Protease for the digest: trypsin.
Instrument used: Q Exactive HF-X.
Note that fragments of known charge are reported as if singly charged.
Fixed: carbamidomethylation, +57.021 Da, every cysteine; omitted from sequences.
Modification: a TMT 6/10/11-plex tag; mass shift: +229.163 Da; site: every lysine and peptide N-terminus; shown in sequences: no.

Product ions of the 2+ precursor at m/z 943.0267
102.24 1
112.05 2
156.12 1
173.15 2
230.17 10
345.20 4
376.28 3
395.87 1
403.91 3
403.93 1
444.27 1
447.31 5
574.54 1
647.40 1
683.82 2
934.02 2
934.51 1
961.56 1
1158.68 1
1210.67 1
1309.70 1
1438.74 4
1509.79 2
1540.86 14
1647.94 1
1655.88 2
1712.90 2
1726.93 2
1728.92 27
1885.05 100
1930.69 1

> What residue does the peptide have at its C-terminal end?
The residue is lysine (K).

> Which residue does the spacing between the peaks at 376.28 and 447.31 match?
gap=71.03; residue=alanine (A); residue mass=71.04

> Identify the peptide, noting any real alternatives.
DVCKNYAEAK
Reliability: very strong

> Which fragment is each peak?
* 376.28 = y(1)
* 447.31 = y(2)
* 647.40 = y(4)
* 1540.86 = y(9)
* 345.20 = b(1)
* 444.27 = b(2)
* 961.56 = b(4)
* 1309.70 = b(7)
* 1438.74 = b(8)
* 1509.79 = b(9)
* 934.02 = p-H2O 2+
* 934.51 = p-NH3 2+
* 1885.05 = p
* 230.17 = cleaved tag

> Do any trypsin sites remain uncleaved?
The peptide has 1, after K4.